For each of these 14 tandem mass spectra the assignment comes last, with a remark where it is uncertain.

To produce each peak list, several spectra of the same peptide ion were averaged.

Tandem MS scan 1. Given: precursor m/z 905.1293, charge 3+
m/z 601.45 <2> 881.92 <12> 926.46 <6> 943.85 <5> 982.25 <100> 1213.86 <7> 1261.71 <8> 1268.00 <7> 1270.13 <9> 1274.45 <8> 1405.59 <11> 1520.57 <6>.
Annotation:
1213.86 b19++
1261.71 y10
1270.13 b20++
Proposed peptide: [iTRAQ8plex]-DAGFDDVIAEDRTDQFVQVLR
Match confidence: 0.60

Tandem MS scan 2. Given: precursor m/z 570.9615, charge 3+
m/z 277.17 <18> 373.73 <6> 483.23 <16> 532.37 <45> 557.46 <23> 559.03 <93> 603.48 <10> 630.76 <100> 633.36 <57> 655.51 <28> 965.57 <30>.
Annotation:
373.73 y6++
483.23 b6++
532.37 y4
603.48 b3-NH3 or y10++
630.76 b9-H2O++
633.36 y5
965.57 b6
Proposed peptide: [iTRAQ8plex]-TVDTDELTVEER
Match confidence: 0.90
Modified residues: an iTRAQ 8-plex tag on the N-terminus
Calculated monoisotopic mass: 1709.8626 Da

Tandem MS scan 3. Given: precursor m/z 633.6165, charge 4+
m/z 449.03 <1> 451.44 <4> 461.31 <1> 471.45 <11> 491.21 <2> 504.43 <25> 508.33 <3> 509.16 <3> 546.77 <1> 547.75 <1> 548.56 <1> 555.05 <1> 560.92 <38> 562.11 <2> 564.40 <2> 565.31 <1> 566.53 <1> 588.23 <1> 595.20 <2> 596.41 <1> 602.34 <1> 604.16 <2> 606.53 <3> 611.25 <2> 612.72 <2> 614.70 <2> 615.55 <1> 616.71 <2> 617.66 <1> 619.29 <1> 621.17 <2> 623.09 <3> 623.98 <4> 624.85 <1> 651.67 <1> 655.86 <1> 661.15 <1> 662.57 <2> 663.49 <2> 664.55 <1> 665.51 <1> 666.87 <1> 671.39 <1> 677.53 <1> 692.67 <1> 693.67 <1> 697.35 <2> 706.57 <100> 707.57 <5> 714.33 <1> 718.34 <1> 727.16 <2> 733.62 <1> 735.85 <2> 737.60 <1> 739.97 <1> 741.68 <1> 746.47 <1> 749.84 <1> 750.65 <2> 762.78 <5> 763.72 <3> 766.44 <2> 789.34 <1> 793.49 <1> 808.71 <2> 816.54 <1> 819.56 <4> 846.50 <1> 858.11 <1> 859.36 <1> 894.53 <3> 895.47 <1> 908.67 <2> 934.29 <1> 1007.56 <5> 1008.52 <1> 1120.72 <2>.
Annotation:
451.44 y1
471.45 y10+++
504.43 b7++
560.92 b8++
706.57 y10++
766.44 b5
819.56 y12++
894.53 b6
895.47 b6 13C
1007.56 b7
1008.52 b7 13C
1120.72 b8
Proposed peptide: [iTRAQ8plex]-GVTGFQILPN[Deamidated]GNIVLHDK[iTRAQ8plex]
Match confidence: 0.95
Other contenders: [iTRAQ8plex]-GVTGFQILPNGN[Deamidated]IVLHDK[iTRAQ8plex] [0.05]
The peaks do not settle the modification site.
Modified residues: an iTRAQ 8-plex tag on the N-terminus, deamidation on N10 and an iTRAQ 8-plex tag on K18
Calculated monoisotopic mass: 2530.4369 Da

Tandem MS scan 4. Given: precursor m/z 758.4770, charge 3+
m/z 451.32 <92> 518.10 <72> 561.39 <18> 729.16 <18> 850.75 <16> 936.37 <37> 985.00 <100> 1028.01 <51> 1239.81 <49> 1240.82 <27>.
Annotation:
451.32 y8++
518.10 b4++
561.39 y5
985.00 b13-H2O++ or b13-NH3++
1239.81 y11
1240.82 y11 13C
Proposed peptide: [iTRAQ8plex]-ALIK[iTRAQ8plex]PLQQVLAN[Deamidated]SLR
Match confidence: 0.50
Other contenders: [iTRAQ8plex]-ALIK[iTRAQ8plex]PLQ[Deamidated]QVLANSLR [0.05]
The peaks do not settle the modification site.

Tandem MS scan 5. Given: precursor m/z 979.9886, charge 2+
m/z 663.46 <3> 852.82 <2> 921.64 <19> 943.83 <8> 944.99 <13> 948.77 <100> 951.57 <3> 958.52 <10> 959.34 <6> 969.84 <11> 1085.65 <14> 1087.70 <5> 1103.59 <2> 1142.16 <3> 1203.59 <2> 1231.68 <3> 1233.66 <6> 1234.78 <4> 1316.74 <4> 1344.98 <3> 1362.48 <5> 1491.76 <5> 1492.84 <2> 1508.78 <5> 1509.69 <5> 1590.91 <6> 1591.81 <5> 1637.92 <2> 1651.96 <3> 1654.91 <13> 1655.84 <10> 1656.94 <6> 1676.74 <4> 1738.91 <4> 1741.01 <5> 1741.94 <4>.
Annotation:
1085.65 b6
1233.66 y7
1234.78 y7 13C
1491.76 y9
1492.84 y9 13C
1508.78 b9
1509.69 b9 13C
Proposed peptide: [iTRAQ8plex]-YEEMVEFM[Oxidation]EK[iTRAQ8plex]
Match confidence: 0.85
Other contenders: [iTRAQ8plex]-YEEM[Oxidation]VEFMEK[iTRAQ8plex] [0.05]
The peaks do not settle the modification site.
Modified residues: an iTRAQ 8-plex tag on the N-terminus, oxidation on M8 and an iTRAQ 8-plex tag on K10
Calculated monoisotopic mass: 1957.9627 Da

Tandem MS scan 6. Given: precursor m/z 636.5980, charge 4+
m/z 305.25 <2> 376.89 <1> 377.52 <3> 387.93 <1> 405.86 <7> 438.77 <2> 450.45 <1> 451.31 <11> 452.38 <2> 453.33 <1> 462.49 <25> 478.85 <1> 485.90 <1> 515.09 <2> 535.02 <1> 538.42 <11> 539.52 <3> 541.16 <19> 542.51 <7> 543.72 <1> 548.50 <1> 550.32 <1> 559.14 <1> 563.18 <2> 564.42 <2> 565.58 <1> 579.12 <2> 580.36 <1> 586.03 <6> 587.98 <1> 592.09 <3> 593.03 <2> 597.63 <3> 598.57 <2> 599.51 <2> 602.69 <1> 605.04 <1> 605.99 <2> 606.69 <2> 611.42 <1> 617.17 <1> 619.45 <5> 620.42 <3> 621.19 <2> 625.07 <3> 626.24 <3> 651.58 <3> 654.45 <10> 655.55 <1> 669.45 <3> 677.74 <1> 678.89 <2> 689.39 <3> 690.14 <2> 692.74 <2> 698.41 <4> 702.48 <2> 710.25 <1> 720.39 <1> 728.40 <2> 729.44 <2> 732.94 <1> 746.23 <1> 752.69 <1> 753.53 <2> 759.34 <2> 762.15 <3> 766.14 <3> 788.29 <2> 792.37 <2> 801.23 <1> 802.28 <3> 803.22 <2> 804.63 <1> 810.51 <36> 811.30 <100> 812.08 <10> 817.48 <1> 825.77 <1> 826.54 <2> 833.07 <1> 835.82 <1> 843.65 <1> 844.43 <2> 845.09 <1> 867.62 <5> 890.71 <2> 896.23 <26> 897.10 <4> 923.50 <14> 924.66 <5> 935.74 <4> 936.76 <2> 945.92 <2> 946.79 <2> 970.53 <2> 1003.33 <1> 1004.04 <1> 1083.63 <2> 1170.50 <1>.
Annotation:
451.31 y1
452.38 y1 13C
462.49 b6++
538.42 y2
651.58 y3
654.45 b3
655.55 b3 13C
753.53 b4
810.51 b5
811.30 y12++
867.62 y13++
896.23 y14++
923.50 b6
924.66 b6 13C
Proposed peptide: [iTRAQ8plex]-SFDVGLPEEVSEADLISK[iTRAQ8plex]
Match confidence: 0.99
Modified residues: an iTRAQ 8-plex tag on the N-terminus and an iTRAQ 8-plex tag on K18
Calculated monoisotopic mass: 2542.3628 Da

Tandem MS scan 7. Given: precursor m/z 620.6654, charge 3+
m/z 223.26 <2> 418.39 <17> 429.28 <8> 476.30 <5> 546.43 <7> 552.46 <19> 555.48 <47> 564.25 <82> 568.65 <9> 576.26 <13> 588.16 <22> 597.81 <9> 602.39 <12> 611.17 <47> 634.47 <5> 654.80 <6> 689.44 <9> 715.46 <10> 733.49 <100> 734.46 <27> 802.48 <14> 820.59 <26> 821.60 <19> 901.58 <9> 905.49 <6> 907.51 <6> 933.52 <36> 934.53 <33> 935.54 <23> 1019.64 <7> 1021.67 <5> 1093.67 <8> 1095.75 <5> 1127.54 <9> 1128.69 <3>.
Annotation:
476.30 b2
552.46 y2
555.48 y7-H2O++
564.25 y7++
634.47 b4
654.80 b10++
715.46 b5-H2O
733.49 b5
734.46 b5 13C
901.58 b7
1127.54 y7
1128.69 y7 13C
Proposed peptide: [iTRAQ8plex]-GNASVPAMEM[Oxidation]TK[iTRAQ8plex]
Match confidence: 0.55
Other contenders: [iTRAQ8plex]-GNASVPAM[Oxidation]EMTK[iTRAQ8plex] [0.35]
The peaks do not settle the modification site.

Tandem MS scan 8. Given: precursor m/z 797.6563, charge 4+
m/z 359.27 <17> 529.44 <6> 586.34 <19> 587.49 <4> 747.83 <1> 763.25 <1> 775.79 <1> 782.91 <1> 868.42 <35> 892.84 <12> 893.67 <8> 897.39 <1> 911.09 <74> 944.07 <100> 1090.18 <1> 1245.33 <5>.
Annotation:
359.27 y3
529.44 y5
586.34 y6
587.49 y6 13C
1245.33 b19++
Proposed peptide: [iTRAQ8plex]-YIPSNTFSHYDQVLDTTAMLGAVPSR
Match confidence: 0.60

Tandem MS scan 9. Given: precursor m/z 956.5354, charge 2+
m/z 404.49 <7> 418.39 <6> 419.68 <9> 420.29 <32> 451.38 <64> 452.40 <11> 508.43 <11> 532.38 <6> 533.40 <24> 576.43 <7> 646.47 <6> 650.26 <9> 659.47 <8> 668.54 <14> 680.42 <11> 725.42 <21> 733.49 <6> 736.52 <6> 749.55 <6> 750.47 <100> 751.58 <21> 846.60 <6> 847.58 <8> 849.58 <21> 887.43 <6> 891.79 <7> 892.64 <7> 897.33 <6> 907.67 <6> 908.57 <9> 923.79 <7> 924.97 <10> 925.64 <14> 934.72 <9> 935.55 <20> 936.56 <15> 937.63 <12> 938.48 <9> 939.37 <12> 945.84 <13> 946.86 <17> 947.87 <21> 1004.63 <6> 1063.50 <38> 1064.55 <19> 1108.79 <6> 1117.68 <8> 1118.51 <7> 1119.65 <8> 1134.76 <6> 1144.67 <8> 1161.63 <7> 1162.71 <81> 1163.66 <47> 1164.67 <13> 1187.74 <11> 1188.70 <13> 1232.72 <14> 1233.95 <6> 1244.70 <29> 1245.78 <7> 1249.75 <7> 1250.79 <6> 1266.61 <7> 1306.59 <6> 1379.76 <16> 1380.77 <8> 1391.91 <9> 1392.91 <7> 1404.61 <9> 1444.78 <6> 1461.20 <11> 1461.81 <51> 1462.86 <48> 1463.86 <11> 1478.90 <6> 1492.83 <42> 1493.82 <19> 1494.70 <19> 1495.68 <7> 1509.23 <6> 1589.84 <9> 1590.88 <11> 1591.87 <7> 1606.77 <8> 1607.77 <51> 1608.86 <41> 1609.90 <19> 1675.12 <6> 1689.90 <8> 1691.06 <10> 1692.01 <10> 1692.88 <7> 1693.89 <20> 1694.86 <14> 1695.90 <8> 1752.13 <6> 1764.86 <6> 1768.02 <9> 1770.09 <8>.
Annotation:
420.29 b1
451.38 y1
452.40 y1 13C
668.54 b3
725.42 b4
733.49 y4-NH3
750.47 y4
751.58 y4 13C
849.58 y5
935.55 b6
936.56 b6 13C
947.87 precursor-H2O++
1063.50 b7
1064.55 b7 13C
1134.76 a8
1144.67 b8-H2O
1162.71 b8
1163.66 b8 13C
1187.74 y8
1244.70 y9
1245.78 y9 13C
1391.91 y10
1392.91 y10 13C
1444.78 b11-NH3
1461.81 b11
1462.86 b11 13C
1492.83 y11
1493.82 y11 13C
Proposed peptide: [iTRAQ8plex]-DTFGPIQVPSDK[iTRAQ8plex]
Match confidence: 0.99
Modified residues: an iTRAQ 8-plex tag on the N-terminus and an iTRAQ 8-plex tag on K12
Calculated monoisotopic mass: 1911.0563 Da

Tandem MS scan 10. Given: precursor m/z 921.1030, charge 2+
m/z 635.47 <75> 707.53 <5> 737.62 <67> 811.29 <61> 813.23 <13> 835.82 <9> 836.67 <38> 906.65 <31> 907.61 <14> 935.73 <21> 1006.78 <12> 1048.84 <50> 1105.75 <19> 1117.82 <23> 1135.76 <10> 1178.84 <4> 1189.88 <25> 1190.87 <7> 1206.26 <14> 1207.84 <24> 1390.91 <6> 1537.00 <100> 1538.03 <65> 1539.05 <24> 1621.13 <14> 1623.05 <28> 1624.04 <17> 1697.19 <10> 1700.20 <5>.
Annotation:
635.47 y3
737.62 b1
836.67 b2
906.65 y6
907.61 y6 13C
935.73 b3
1048.84 b4
1117.82 b5-H2O
1135.76 b5
1178.84 a6
1189.88 b6-NH3
1190.87 b6-NH3 13C
1390.91 b8
Proposed peptide: [iTRAQ8plex]-K[iTRAQ8plex]VVISAPSK[iTRAQ8plex]
Match confidence: 0.99
Modified residues: an iTRAQ 8-plex tag on the N-terminus, an iTRAQ 8-plex tag on K1 and an iTRAQ 8-plex tag on K9
Calculated monoisotopic mass: 1840.1914 Da

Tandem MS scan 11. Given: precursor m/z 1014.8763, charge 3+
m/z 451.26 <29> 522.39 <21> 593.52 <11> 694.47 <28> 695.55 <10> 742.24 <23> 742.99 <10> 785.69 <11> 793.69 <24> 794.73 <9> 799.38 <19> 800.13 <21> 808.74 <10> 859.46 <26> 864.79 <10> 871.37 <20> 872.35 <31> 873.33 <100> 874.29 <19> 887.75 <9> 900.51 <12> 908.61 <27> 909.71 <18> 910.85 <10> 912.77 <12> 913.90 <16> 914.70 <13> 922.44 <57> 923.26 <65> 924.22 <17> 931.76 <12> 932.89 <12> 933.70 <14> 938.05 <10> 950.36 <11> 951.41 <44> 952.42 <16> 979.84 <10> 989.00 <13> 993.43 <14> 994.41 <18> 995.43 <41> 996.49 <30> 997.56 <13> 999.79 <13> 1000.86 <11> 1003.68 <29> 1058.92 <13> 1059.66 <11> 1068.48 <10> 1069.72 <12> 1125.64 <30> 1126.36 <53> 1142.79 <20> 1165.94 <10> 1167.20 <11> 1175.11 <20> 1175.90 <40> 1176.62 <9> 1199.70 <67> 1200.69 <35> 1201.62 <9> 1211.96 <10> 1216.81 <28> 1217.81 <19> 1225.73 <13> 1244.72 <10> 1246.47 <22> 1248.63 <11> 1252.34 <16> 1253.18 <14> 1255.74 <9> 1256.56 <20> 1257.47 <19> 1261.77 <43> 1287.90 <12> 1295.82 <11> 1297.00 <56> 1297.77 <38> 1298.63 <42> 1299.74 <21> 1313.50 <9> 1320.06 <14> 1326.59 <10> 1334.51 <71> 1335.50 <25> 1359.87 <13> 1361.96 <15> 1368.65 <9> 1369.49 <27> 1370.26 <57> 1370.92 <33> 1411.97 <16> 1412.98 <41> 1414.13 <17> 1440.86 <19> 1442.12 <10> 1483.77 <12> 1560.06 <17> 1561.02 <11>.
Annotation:
451.26 y1
522.39 y2
694.47 y4
695.55 y4 13C
742.24 b11++
799.38 b12++
873.33 b13++
908.61 y6
909.71 y6 13C
922.44 b6 or b14++
951.41 b15++
995.43 y7
996.49 y7 13C
1069.72 b7
1125.64 b18++
1126.36 b8
1175.11 b19++
1199.70 y9
1200.69 y9 13C
1225.73 b20++
1255.74 b9
1297.00 b22++
1298.63 y10
1299.74 y10 13C
1334.51 y22++
1368.65 b10
1483.77 b11
Proposed peptide: [iTRAQ8plex]-APIQAHFGELDNFVGFSDVTAAK[iTRAQ8plex]
Match confidence: 0.99
Modified residues: an iTRAQ 8-plex tag on the N-terminus and an iTRAQ 8-plex tag on K23
Calculated monoisotopic mass: 3041.6072 Da

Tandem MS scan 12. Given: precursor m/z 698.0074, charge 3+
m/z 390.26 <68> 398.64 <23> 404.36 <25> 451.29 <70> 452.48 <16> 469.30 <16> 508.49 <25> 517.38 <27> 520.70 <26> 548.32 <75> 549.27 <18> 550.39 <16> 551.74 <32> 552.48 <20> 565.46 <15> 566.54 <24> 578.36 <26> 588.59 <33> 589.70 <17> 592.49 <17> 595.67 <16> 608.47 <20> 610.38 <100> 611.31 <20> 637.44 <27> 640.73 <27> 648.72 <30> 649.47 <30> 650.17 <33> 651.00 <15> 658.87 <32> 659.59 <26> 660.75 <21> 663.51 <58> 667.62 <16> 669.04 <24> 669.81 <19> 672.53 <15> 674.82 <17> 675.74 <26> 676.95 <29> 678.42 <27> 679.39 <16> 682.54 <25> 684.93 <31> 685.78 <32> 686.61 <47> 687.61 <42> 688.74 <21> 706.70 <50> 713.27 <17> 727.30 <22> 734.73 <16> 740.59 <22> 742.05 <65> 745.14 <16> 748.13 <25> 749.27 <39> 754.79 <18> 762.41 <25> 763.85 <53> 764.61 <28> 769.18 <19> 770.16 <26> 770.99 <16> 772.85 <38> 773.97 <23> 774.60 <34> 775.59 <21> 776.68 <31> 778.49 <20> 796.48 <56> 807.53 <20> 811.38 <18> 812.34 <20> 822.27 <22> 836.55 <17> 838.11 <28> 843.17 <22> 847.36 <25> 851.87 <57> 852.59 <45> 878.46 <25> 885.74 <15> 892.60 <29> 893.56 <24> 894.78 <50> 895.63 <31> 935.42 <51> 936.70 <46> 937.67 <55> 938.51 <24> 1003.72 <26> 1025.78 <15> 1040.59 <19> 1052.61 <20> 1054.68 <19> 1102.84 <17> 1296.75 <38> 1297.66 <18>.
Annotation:
390.26 y3
404.36 b1
517.38 b2
578.36 y9++
588.59 b3
610.38 y5
611.31 y5 13C
742.05 b9++
774.60 b4
775.59 b4 13C
778.49 y6-H2O
796.48 y6
851.87 b11++
937.67 b5
938.51 b5 13C
1040.59 y8
1052.61 b6
1296.75 b8
1297.66 b8 13C
Proposed peptide: [iTRAQ8plex]-VIAWYDN[Deamidated]EWGYSQR
Match confidence: 0.99
Modified residues: an iTRAQ 8-plex tag on the N-terminus and deamidation on N7
Calculated monoisotopic mass: 2091.0005 Da

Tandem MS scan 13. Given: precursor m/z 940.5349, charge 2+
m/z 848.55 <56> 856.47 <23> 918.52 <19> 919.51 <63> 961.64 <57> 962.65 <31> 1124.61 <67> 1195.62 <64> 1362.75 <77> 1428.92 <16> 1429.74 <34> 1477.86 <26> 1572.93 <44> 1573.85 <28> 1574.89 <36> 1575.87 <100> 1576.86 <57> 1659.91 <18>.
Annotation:
848.55 b5
919.51 y5
961.64 b6
962.65 b6 13C
1124.61 b7
1195.62 b8
1429.74 b10
Proposed peptide: [iTRAQ8plex]-VDSELIYAYAK[iTRAQ8plex]
Match confidence: 0.99
Modified residues: an iTRAQ 8-plex tag on the N-terminus and an iTRAQ 8-plex tag on K11
Calculated monoisotopic mass: 1879.0552 Da

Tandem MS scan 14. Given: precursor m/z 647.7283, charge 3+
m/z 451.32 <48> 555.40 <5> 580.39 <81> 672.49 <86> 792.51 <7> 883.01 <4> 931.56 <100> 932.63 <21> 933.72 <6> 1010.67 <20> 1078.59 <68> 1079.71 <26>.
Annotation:
451.32 y1
555.40 y7++
580.39 y2
672.49 b10-H2O++
931.56 b6
932.63 b6 13C
1010.67 y6
1078.59 b7
1079.71 b7 13C
Proposed peptide: [iTRAQ8plex]-VMLIAVFPSVEK[iTRAQ8plex]
Match confidence: 0.90
Modified residues: an iTRAQ 8-plex tag on the N-terminus and an iTRAQ 8-plex tag on K12
Calculated monoisotopic mass: 1940.1630 Da

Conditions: Material from Arabidopsis thaliana was analysed. These are CID spectra. Expect fragment mass errors of up to 0.5 m/z.